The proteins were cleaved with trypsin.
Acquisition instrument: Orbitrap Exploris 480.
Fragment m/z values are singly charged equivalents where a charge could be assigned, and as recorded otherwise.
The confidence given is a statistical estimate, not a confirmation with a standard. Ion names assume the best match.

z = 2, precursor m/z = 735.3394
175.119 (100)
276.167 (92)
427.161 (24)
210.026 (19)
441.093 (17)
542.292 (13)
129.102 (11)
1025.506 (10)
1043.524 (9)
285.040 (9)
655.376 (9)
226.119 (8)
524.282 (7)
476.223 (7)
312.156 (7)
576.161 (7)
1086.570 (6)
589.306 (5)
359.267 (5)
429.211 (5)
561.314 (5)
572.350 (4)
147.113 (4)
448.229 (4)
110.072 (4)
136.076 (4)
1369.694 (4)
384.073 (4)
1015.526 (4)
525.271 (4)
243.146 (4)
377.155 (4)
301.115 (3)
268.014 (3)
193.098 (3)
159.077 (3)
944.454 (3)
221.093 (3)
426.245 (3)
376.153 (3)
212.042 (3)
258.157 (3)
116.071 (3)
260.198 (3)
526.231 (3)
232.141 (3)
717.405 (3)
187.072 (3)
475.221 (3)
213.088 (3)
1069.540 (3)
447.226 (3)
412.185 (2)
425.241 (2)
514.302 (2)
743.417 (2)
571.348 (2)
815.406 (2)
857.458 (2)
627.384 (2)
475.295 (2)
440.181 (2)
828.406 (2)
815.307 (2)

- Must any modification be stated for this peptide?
  Yes, the peptide carries carbamidomethylation on C7 and trioxidation on C10.

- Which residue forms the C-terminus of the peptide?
  Arginine, R.

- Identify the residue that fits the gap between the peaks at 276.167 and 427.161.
  Gap: 150.994 | Match: cysteine (C) with trioxidation | Residue mass: 150.994

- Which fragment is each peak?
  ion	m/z
y(1)+ +R	175.119
y(2)+ +T	276.167
y(3)+ +C(triox)	427.161
y(4)+ +V	526.231
y(6)+ +C(cam)E	815.307
b(2)+ +DA	187.072
b(3)+ +N	301.115
b(4)+ +K	429.211
b(5)+ +L	542.292
b(6)+ +L	655.376
b(7)+ +C(cam)	815.406
b(8)+ +E	944.454
b(9)+ +V	1043.524
y(2)-H2O+	258.157
b(4)-NH3+	412.185
b(5)-H2O+	524.282
b(5)-NH3+	525.271
b(9)-H2O+	1025.506
a(2)+	159.077
a(5)+	514.302
a(6)+	627.384
a(9)+	1015.526
int(NK)	243.146

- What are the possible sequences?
  1) DANKLLC(cam)EVC(triox)TR (prob. 90%)

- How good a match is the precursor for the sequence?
  The calculated value is m/z 735.3398, and the resulting error is -0.5 ppm.

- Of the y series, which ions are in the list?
  y1, y2, y3, y4 and y6.